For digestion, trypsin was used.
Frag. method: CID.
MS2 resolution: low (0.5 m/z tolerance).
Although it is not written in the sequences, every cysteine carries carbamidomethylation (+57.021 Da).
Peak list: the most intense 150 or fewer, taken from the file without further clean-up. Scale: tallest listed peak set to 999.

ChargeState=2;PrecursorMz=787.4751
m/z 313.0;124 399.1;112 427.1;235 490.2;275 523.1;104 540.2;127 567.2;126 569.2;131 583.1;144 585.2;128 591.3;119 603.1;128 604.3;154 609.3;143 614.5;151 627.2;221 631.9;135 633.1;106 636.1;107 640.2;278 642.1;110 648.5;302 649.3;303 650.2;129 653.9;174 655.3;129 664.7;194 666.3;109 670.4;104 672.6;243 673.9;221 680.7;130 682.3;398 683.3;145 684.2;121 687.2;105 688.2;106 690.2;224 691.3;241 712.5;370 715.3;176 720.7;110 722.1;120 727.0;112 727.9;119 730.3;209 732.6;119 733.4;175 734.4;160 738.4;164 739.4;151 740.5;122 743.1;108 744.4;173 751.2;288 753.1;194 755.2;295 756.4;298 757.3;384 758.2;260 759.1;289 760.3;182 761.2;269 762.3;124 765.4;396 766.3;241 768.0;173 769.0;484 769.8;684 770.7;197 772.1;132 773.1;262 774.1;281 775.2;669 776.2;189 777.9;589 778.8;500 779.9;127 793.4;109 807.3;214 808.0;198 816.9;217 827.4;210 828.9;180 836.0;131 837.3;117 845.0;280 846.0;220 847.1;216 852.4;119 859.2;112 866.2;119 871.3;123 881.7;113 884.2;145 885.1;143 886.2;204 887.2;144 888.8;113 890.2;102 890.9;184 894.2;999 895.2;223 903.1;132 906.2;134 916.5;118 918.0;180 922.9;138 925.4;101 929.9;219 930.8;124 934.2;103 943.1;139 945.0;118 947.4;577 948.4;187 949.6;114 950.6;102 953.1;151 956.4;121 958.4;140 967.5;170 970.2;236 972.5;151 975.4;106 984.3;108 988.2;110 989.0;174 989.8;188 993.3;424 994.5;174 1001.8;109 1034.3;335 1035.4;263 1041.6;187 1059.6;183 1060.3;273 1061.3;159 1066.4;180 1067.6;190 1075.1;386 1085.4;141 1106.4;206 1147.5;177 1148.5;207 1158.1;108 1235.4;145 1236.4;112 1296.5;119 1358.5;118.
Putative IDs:
1. TLLVLSGVTSLETLK, 0.95
PTMs: none | Elemental formula: C71H128N16O23 | Mass error: +1.2 ppm | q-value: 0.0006 | Residues the ladder does not order: T1-V4, G7-T9, S10-L11, E12-K15
Fragment annotation:
b4	427.1
y4	490.2
b5	540.2
b6-18	609.3
b6	627.2
b7-18	666.3
y6	690.2
b8-18	765.4
b8-18+i	766.3
y9	947.4
y9+i	948.4
y10	1034.3
y10+i	1035.4
y11	1147.5